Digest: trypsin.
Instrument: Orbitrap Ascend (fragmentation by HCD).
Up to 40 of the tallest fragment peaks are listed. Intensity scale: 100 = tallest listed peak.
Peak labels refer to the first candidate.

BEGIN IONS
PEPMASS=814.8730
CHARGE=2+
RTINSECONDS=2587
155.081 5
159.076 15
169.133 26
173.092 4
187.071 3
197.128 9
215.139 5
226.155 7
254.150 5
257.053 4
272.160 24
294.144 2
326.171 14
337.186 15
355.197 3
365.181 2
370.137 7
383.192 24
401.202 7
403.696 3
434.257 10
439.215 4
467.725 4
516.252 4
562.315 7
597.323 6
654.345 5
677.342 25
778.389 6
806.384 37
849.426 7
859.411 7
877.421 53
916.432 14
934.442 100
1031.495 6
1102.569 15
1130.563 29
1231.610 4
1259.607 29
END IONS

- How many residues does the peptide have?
  12 residues.

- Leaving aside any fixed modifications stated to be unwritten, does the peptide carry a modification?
  Yes, a TMTpro tag on the N-terminus and phosphorylation on S11.

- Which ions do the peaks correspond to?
  - 257.053: y(2) +S[Phospho]A
- 370.137: y(3) +I
- 434.257: b(1) +[TMTpro]-E
- 562.315: b(2) +Q
- 677.342: b(3) +D
- 806.384: b(4) +E
- 877.421: b(5) +A
- 934.442: b(6) +G
- 1031.495: b(7) +P
- 1130.563: b(8) +V
- 1259.607: b(9) +E
- 159.076: y(2)-H3PO4
- 272.160: y(3)-H3PO4
- 401.202: y(4)-H3PO4
- 597.323: y(6)-H3PO4
- 654.345: y(7)-H3PO4
- 859.411: b(5)-H2O
- 916.432: b(6)-H2O
- 778.389: a(4)
- 849.426: a(5)
- 1102.569: a(8)
- 1231.610: a(9)
- 155.081: internal-GP
- 169.133: internal-PV-CO
- 197.128: internal-PV
- 254.150: internal-GPV
- 326.171: internal-PVE
- 383.192: internal-GPVE

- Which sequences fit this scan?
    [TMTpro]-EQDEAGPVEIS[Phospho]A	secure

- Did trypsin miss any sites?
  No site was missed.

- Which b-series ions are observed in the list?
  b1, b2, b3, b4, b5, b6, b7, b8 and b9.

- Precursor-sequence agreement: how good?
  The theoretical m/z is 814.8724, which gives an error of +0.7 ppm.

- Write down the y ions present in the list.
  y2 and y3.